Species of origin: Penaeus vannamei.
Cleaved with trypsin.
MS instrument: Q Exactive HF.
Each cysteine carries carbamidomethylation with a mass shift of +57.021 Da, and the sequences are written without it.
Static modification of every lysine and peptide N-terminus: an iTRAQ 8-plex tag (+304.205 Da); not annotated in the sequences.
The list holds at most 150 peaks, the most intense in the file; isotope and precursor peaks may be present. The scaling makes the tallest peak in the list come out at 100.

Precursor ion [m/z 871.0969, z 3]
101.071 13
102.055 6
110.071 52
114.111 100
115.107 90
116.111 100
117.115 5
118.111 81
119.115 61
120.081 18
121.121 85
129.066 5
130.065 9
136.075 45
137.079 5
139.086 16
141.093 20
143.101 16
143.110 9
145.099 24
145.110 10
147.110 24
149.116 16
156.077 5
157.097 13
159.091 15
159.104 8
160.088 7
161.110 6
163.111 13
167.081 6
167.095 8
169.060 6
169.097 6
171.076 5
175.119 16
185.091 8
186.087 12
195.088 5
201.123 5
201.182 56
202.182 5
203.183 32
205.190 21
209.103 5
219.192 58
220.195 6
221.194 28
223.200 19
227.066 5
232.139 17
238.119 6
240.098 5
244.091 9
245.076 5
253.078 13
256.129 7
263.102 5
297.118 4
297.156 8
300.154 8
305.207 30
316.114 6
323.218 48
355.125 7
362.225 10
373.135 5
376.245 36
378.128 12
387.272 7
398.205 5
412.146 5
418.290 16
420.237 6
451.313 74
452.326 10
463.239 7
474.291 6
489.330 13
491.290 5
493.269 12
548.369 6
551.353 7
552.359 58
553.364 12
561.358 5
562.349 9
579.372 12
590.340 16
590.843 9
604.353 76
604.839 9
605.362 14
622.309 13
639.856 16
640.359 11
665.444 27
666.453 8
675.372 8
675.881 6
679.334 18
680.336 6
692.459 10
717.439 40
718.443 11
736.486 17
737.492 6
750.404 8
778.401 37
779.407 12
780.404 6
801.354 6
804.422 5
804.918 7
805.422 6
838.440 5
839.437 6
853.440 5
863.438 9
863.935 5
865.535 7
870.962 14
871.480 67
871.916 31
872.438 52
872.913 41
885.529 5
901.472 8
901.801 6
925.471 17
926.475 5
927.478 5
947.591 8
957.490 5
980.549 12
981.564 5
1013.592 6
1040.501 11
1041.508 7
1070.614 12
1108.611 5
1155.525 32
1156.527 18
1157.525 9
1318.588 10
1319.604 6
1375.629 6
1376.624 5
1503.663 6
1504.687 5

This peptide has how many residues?
It has 18 residues.

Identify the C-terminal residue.
K, lysine.

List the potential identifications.
GMEGVFN[+0.9840]DYGQQDEALTK (prob. 0.99)

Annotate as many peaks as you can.
imm Q 101.071 | imm E 102.055 | reporter ion 114.111 | reporter ion 115.107 | reporter ion 116.111 | reporter ion 117.115 | reporter ion 118.111 | reporter ion 119.115 | reporter ion 121.121 | imm Y 136.075 | imm Y M+1 137.079 | internal DEA 316.114 | internal QDE-H2O 355.125 | b1 362.225 | internal QDE 373.135 | internal FN[+0.9840]D 378.128 | y1 451.313 | b2 493.269 | y2 552.359 | y2 M+1 553.364 | b3 622.309 | y3 665.444 | b4 679.334 | b4 M+1 680.336 | y4 736.486 | y4 M+1 737.492 | a5 750.404 | b5 778.401 | b5 M+1 779.407 | b5 M+2 780.404 | y5 865.535 | b6 925.471 | b6 M+1 926.475 | b6 M+2 927.478 | y6 980.549 | b7 1040.501 | b7 M+1 1041.508 | y7 1108.611 | b8 1155.525 | b8 M+1 1156.527 | b8 M+2 1157.525 | b9 1318.588 | b10 1375.629 | b10 M+1 1376.624 | b11 1503.663

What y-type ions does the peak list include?
y1, y2, y3, y4, y5, y6 and y7.